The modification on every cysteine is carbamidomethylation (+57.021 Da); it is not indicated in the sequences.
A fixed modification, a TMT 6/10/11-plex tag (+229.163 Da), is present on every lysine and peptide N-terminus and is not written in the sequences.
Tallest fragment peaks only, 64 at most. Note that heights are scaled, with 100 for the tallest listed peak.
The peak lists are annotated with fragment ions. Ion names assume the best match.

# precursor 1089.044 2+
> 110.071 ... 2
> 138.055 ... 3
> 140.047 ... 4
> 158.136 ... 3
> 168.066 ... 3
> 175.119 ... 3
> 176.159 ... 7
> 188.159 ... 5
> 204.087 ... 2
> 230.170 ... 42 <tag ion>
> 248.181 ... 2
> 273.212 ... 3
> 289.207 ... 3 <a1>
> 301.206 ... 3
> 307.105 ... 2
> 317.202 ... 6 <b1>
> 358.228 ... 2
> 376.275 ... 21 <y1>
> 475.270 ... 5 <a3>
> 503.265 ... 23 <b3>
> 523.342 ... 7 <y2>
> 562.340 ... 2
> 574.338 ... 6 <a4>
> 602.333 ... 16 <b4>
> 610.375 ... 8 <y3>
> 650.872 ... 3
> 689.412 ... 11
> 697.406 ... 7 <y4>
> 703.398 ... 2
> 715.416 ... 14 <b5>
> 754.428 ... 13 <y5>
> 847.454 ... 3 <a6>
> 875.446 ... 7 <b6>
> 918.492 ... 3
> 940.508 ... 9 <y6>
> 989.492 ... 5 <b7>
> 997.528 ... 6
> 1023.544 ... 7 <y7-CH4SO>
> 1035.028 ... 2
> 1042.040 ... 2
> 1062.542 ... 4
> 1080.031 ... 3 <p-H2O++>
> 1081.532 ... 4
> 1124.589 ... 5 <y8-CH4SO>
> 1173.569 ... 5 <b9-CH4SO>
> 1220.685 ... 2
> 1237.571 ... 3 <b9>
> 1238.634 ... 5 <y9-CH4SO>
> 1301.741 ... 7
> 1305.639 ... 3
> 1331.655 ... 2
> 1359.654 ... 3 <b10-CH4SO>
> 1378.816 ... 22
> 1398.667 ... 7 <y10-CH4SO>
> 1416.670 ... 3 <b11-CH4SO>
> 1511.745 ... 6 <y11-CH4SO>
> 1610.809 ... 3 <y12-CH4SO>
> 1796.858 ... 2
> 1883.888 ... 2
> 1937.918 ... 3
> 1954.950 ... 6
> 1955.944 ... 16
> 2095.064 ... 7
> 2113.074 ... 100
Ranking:
* SGEVLCNTM[Oxidation]WGSSFK: confident
Modified residues: oxidation on M9
Monoisotopic mass: 2176.0699 Da
Share of listed intensity explained: 49%
Backbone bonds with an ion: 12 of 14
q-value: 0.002
Observed mass: 2176.073 Da
Order not fixed by the main ion series: G2-E3, T8-M9

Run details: The sample originates from Nematostella vectensis. Conditions of this sample: material: decellularized mesoglea (extracellular matrix). The digestion used trypsin. Run on Q Exactive.